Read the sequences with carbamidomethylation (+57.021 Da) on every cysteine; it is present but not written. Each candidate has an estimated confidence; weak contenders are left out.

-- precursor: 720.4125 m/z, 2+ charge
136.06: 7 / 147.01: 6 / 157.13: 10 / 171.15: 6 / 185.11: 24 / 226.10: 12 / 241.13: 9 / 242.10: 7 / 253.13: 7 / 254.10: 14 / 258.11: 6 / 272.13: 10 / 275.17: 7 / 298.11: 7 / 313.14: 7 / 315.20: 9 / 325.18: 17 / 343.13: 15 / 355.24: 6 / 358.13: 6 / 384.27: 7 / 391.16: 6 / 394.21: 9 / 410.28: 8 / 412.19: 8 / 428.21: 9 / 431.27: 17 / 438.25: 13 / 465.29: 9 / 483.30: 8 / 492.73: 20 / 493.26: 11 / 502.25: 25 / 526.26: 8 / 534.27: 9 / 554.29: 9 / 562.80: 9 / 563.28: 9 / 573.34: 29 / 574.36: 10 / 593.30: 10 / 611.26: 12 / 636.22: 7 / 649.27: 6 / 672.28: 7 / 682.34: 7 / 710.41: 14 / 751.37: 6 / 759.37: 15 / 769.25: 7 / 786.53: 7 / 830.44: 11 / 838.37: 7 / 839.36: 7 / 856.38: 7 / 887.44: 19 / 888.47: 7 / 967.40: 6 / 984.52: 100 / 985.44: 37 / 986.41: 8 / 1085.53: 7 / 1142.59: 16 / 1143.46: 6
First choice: LALGTPGASVAAGVQK - 0.99
PTMs: none; Chemical formula: C63H110N18O20; Precursor error: -2.7 ppm; Share of listed intensity explained: 59%; Backbone bonds with an ion: 13 of 15; Protein match: Phycocyanin, beta subunit (Tery_5049, Q10UW7); Location: 118-133; Observed mass: 1438.810 Da; Cleavage: one end was not made by the enzyme; Stretches of unproven order: L1-A2, G13-V14
Identified fragments: 984.52 [y11], 985.44 [y11 iso1], 573.34 [y6], 502.25 [y5], 185.11 [b2], 492.73 [y11(2+)], 887.44 [y10], 431.27 [y4], 1142.59 [y13], 759.37 [y8], 438.25 [b5-H2O], 830.44 [y9], 157.13 [a2], 574.36 [y6 iso1], 593.30 [b7-NH3], 562.80 [y13-H2O(2+)], 428.21 [a5], 298.11 [b3], 672.28 [y7], 888.47 [y10 iso1], 275.17 [y2], 1085.53 [y12], 258.11 [y2-NH3], 967.40 [y11-NH3], 1143.46 [y13 iso1], 751.37 [b9-NH3], 355.24 [b4], 147.01 [y1]

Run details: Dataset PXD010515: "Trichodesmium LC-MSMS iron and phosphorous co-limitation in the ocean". The sample material stems from Trichodesmium erythraeum IMS101. Conditions of this sample: strain: IMS101. Protease used: trypsin. Data acquired on Orbitrap Fusion. Fragments were measured at unit resolution, so match them within 0.5 m/z.